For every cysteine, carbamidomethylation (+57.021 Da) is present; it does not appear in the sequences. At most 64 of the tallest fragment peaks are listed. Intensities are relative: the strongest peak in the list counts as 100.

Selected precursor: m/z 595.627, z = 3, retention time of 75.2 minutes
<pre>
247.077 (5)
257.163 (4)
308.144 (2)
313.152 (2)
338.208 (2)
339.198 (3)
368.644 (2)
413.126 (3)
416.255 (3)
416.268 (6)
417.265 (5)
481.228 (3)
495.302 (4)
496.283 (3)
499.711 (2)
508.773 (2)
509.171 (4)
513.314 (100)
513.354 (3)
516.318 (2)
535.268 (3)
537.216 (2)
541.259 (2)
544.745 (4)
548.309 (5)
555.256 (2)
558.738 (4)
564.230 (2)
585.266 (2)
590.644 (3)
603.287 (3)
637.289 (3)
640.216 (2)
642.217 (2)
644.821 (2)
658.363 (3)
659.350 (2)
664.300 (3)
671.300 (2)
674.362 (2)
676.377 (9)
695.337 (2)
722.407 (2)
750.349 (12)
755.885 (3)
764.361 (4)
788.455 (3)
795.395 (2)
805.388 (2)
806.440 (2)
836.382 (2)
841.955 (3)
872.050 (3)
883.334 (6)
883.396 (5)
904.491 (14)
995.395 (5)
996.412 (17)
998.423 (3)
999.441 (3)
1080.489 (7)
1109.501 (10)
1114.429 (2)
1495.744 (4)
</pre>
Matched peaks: 416.268 [y4], 513.314 [y5], 257.163 [y5++], 676.377 [y6], 904.491 [y8], 836.382 [y14++], 603.287 [b5], 750.349 [b6], 996.412 [b8], 1109.501 [b9], 555.256 [b9++], 496.283 [y5-NH3], 659.350 [y6-NH3], 339.198 [b3-H2O], 585.266 [b5-H2O], 247.077 [internal DM], 509.171 [internal DMDF]
Likeliest peptide: LKDMDFMDLYPAGIR
Match confidence: 0.99
Lower-ranked matches: none found
Molecular formula: C80H125N19O23S2
Calculated monoisotopic mass: 1783.8637 Da
Bond coverage: 8 of 14
Measured neutral mass: 1783.859 Da
Order not shown by the fragments: K2-D5, A12-R15

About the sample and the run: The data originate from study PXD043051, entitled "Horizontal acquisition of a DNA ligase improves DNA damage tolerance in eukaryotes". The specimen is from Adineta vaga. Digestion of the proteins employed trypsin. Acquisition was done on timsTOF Pro.